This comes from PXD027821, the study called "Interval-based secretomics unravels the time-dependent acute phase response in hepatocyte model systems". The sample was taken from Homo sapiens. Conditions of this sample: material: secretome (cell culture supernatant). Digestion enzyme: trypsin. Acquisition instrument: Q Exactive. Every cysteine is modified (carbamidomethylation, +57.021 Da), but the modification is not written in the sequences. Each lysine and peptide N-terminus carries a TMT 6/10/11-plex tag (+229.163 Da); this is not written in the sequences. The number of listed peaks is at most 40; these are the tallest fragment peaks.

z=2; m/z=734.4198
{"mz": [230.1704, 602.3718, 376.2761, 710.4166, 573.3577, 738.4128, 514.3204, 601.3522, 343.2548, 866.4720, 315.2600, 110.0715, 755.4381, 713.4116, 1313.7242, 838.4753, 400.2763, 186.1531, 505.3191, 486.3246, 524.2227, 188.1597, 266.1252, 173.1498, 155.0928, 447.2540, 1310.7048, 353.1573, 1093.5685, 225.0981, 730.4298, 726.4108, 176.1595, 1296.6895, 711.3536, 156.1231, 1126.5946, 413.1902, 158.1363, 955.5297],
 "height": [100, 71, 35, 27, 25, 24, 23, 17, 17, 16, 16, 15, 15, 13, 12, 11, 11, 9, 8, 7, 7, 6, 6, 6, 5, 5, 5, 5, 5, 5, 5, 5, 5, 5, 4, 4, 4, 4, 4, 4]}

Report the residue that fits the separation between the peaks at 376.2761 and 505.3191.
Measured gap 129.0430 versus residue mass 129.0426: a match to glutamate (E).

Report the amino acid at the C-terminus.
K (lysine).

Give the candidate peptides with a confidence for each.
LGNSHQPEK
Probability: 0.99

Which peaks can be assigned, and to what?
  230.1704 whole tag
  602.3718 y3
  376.2761 y1
  710.4166 a5
  573.3577 a4
  738.4128 b5
  514.3204 b3
  601.3522 b4
  343.2548 b1
  866.4720 b6
  315.2600 a1
  110.0715 imm. H
  838.4753 a6
  400.2763 b2
  505.3191 y2
  486.3246 a3
  266.1252 HQ internal
  353.1573 SHQ internal
  225.0981 SH internal
  730.4298 y4

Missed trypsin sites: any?
No, none.

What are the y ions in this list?
y1, y2, y3 and y4.

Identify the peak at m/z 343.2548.
That peak, m/z 343.2548, is b1: the first residue (L), charge 1+.